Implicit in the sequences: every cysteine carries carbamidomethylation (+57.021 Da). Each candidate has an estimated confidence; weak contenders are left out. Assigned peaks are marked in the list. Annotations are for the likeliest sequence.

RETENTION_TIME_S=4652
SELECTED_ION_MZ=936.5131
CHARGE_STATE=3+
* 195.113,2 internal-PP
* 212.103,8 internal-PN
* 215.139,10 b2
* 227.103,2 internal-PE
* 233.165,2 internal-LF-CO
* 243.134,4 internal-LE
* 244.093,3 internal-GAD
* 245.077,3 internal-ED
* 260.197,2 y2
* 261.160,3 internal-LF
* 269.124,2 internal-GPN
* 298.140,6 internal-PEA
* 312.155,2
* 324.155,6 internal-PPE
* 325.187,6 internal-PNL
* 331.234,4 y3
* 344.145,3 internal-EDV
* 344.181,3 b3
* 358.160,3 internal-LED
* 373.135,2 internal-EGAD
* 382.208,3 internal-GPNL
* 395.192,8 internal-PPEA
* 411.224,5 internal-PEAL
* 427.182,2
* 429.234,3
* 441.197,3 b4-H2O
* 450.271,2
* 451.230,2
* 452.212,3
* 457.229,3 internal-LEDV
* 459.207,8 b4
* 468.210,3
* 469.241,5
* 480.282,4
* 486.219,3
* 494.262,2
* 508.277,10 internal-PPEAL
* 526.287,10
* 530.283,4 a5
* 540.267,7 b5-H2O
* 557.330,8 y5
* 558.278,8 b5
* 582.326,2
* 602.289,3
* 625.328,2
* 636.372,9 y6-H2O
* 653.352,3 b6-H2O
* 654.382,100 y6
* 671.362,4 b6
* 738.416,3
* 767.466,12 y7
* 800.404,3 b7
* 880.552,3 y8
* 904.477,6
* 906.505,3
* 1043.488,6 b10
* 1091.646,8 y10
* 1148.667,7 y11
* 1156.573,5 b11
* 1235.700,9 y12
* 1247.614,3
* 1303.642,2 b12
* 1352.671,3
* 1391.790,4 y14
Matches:
1) TLEDVIEGADLFLGVSGPNLLPPEALK [fairly confident]
PTMs: none
Error: +6.1 ppm
Matched intensity: 83%
Cleavages seen: 19 of 26
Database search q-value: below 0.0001
From protein: NADP-dependent malic enzyme (maeB, B6EMM5)
Species: Aliivibrio salmonicida
Measured neutral mass: 2806.517 Da
Order not shown by the fragments: T1-L2, G8-D10, G14-V15, P18-N19, P23-E24, L26-K27

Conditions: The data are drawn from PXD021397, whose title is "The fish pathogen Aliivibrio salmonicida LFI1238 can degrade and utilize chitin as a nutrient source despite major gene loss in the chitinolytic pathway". Derived from Aliivibrio salmonicida LFI1238. Sample details: strain: LFI1238; medium: minimal medium with 1% beta-chitin as sole carbon source; time: mid-exponential phase. Digestion enzyme: trypsin. Instrument and fragmentation method: Q Exactive, HCD.